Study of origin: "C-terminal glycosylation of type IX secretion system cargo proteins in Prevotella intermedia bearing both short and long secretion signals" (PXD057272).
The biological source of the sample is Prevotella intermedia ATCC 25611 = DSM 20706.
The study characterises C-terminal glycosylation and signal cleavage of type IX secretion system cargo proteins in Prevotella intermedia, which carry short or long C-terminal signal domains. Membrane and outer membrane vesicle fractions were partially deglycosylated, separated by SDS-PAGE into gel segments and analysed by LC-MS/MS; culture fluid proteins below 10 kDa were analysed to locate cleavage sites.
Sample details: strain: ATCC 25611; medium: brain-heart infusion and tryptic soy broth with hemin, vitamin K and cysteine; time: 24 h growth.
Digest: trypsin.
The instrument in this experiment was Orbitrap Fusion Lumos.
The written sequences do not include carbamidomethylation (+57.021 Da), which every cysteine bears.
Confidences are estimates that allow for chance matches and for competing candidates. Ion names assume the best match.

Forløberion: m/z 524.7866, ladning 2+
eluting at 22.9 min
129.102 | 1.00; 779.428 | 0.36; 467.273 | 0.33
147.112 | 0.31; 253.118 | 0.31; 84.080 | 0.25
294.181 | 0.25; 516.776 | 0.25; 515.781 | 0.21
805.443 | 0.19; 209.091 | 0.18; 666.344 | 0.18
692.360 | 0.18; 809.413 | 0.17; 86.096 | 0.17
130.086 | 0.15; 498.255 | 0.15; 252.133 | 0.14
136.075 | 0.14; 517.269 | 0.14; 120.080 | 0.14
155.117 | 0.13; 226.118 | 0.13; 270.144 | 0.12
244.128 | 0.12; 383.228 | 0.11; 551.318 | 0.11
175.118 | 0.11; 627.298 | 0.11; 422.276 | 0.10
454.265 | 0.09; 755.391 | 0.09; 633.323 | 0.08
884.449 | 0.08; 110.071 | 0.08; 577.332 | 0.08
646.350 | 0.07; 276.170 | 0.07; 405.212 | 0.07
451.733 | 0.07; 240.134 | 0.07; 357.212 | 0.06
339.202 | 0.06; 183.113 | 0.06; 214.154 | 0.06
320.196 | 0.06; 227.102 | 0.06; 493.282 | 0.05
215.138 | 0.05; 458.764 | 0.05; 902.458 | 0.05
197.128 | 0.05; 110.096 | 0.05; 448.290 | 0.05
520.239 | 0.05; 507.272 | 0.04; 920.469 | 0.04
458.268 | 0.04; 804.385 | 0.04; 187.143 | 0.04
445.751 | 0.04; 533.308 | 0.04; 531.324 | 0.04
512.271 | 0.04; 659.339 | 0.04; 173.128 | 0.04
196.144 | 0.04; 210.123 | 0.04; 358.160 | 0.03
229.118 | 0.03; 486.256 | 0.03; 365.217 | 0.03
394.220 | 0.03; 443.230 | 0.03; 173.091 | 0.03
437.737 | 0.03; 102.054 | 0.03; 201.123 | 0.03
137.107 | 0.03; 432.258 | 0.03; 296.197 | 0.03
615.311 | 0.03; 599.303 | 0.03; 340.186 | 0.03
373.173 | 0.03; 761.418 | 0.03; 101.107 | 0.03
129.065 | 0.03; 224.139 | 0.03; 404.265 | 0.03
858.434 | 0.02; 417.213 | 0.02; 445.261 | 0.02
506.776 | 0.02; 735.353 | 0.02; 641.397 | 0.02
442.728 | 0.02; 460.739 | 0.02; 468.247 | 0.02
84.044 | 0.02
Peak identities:
147.112	y1 +K
294.181	y2 +F
422.276	y3 +K
551.318	y4 +E
666.344	y5 +D
779.428	y6 +L
454.265	y7 2+ +K
270.144	b2 +(+26)-DK
383.228	b3 +L
498.255	b4 +D
627.298	b5 +E
755.391	b6 +K
902.458	b7 +F
451.733	b7 2+
129.102	y1-H2O
130.086	y1-NH3
276.170	y2-H2O
404.265	y3-H2O
533.308	y4-H2O
761.418	y6-H2O
445.261	y7-H2O 2+
445.751	y7-NH3 2+
252.133	b2-H2O
253.118	b2-NH3
365.217	b3-H2O
884.449	b7-H2O
442.728	b7-H2O 2+
599.303	a5
515.781	precursor-H2O 2+
357.212	internal KLD
358.160	internal LDE
373.173	internal DEK
405.212	internal EKF
486.256	internal KLDE
520.239	internal DEKF
84.044	Imm-E-H2O
84.080	Imm-K-NH3
86.096	Imm-L/I
101.107	Imm-K
102.054	Imm-E
120.080	Imm-F
Suggested sequence: (+26)-DKLDEKFK - favoured, 80%
Observed mass: 1047.559 Da